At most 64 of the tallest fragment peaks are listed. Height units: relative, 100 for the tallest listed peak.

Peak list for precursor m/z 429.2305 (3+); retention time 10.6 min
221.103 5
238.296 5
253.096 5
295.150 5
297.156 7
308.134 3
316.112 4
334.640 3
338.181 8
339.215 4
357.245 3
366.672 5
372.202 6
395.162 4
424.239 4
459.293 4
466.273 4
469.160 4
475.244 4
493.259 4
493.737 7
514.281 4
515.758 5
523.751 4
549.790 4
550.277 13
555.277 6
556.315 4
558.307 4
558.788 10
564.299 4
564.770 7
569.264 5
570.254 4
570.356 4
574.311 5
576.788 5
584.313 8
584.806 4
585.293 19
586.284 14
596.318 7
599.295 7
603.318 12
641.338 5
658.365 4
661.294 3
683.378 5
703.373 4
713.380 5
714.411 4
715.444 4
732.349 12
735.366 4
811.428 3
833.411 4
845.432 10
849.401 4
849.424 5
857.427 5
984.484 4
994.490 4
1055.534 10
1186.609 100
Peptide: VANRLEQHYR
Certainty: 0.98
Chemical formula: C55H88N20O16
Precursor error: +0.7 ppm
Bond coverage: 6 of 9
Protein's organism: Brucella abortus
Measured neutral mass: 1284.670 Da
Order not shown by the fragments: A2-R4, Y9-R10
Annotation:
m/z 338.181: y2
m/z 366.672: y5(2+)
m/z 475.244: y3
m/z 584.806: y9-H2O(2+)
m/z 585.293: y9-NH3(2+)
m/z 586.284: y4-NH3
m/z 683.378: b6
m/z 732.349: y5
m/z 811.428: b7
m/z 845.432: y6
m/z 984.484: y7-NH3
m/z 1186.609: y9

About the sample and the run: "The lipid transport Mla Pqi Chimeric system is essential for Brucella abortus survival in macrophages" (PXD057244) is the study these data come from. The biological material was derived from Brucella abortus. Cells lysed with DDM buffer and sonicated; avidin blocking; MpcA-StrepTag affinity purification on MagStrep XT beads; FASP tryptic digestion; LC-MS/MS on a timsTOF Pro. The sample: material: cell lysate; extract: Strep-tag affinity pull-down of MpcA (MagStrep XT beads). The protease used was trypsin. Spectrometer: timsTOF Pro.